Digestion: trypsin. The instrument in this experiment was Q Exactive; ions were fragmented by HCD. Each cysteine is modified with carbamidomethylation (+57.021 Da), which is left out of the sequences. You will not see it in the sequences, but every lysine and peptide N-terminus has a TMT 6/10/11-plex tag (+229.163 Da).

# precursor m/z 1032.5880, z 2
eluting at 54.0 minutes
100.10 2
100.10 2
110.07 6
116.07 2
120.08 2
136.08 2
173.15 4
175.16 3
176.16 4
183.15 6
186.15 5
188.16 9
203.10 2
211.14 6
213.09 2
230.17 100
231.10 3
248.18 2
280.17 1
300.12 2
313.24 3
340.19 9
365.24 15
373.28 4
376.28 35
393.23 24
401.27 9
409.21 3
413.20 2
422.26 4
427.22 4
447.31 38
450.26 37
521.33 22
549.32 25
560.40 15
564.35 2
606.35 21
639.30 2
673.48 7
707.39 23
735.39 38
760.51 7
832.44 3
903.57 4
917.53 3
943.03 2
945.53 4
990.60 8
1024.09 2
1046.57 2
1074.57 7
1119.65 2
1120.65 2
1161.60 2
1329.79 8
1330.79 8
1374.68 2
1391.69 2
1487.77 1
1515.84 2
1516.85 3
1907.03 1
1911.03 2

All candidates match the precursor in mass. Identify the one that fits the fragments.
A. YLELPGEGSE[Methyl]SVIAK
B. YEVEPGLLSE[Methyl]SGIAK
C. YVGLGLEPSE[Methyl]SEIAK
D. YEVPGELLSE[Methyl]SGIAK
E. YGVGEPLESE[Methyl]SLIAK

The answer is E. Matching b and y ions: 4 for A, 4 for B, 6 for C, 4 for D and 20 for E.

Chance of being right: 90%
What each peak is:
136.08,Y immonium
183.15,int PL-CO
203.10,int SE[Methyl]-CO
211.14,int PL
213.09,int SE[Methyl]-H2O
230.17,whole tag
231.10,int SE[Methyl]
340.19,int EPL
365.24,a1
376.28,y1
393.23,b1
422.26,a2
427.22,int PLES
447.31,y2
450.26,b2
521.33,a3
549.32,b3
560.40,y3
606.35,b4
673.48,y4
707.39,a5
735.39,b5
760.51,y5
832.44,b6
903.57,y6
917.53,a7
945.53,b7
990.60,y7
1046.57,a8
1074.57,b8
1119.65,y8
1120.65,y8+i
1161.60,b9
1329.79,y10
1330.79,y10+i
1391.69,b11
1515.84,y12
1516.85,y12+i